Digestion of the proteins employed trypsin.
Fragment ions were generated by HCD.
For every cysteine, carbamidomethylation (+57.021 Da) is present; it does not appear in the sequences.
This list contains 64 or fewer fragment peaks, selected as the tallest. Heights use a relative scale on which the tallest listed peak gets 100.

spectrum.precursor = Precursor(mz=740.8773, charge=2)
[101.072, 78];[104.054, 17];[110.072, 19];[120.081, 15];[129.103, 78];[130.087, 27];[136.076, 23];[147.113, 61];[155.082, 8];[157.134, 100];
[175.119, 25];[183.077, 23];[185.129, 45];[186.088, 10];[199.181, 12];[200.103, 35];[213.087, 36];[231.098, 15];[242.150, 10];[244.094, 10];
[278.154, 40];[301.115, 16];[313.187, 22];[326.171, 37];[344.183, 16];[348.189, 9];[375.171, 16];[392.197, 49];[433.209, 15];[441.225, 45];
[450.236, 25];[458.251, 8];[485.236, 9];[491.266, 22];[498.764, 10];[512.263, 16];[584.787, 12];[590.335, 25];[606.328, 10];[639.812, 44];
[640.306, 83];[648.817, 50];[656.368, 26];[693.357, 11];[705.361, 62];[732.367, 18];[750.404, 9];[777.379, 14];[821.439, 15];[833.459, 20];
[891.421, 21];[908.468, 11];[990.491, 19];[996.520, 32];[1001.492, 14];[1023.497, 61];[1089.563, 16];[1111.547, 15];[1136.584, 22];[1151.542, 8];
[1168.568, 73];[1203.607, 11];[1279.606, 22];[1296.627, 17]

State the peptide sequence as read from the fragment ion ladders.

Precursor: m/z 740.8773; charge: 2+; neutral mass: 1479.740 Da.

Reading from the C-terminal end, the y series starts at water plus a proton (19.018):
y1 147.113: +128.095 = K
y2 278.154: +131.041 = M
y3 392.197: +114.043 = N
y4 491.266: +99.069 = V
y5 590.335: +99.069 = V
y6 705.361: +115.026 = D
y7 833.459: +128.098 = K
y8 996.520: +163.061 = Y
y9 1111.547: +115.027 = D
y10 1168.568: +57.021 = G
y11 1296.627: +128.059 = Q
What remains between the final y ion and the whole peptide (MH+)? 184.12 = a gap that fits A + L/I (order open)

Series: b; read from: N-terminus; start: a proton (1.007):
b2 185.129: +184.122 = a gap that fits A + L/I (order open)
b3 313.187: +128.058 = Q
b5 485.236: +172.049 = a gap that fits D + G (order open)
b? 891.421: +406.185 = an open gap
b? 990.491: +99.070 = V
b? 1089.563: +99.072 = V
b? 1203.607: +114.044 = N
End of the b ladder to MH+ - H2O: 259.13 = a gap that fits K + M (order open)

Combined: <gap 184.122>QGDYKDVVNMK. These steps give only the mass of each gap.

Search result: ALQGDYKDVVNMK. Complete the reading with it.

184.122 = AL (calculated 184.121)
The whole peptide comes to 1479.739 Da, against 1479.740 measured.

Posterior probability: 99%
Peaks accounted for:
147.113 y1+ +K
278.154 y2+ +M
392.197 y3+ +N
491.266 y4+ +V
590.335 y5+ +V
705.361 y6+ +D
833.459 y7+ +K
996.520 y8+ +Y
498.764 y8++
1111.547 y9+ +D
1168.568 y10+ +G
584.787 y10++
1296.627 y11+ +Q
648.817 y11++
185.129 b2+ +AL
313.187 b3+ +Q
485.236 b5+ +GD
891.421 b8+ +YKD
990.491 b9+ +V
1089.563 b10+ +V
1203.607 b11+ +N
129.103 y1-H2O+
130.087 y1-NH3+
375.171 y3-NH3+
344.183 y6-H2O++
1151.542 y10-NH3+
1279.606 y11-NH3+
639.812 y11-H2O++
640.306 y11-NH3++
157.134 a2+
732.367 parent-NH3++
186.088 QG internal
242.150 LQ internal
301.115 QGD internal
101.072 imm Q
104.054 imm M
136.076 imm Y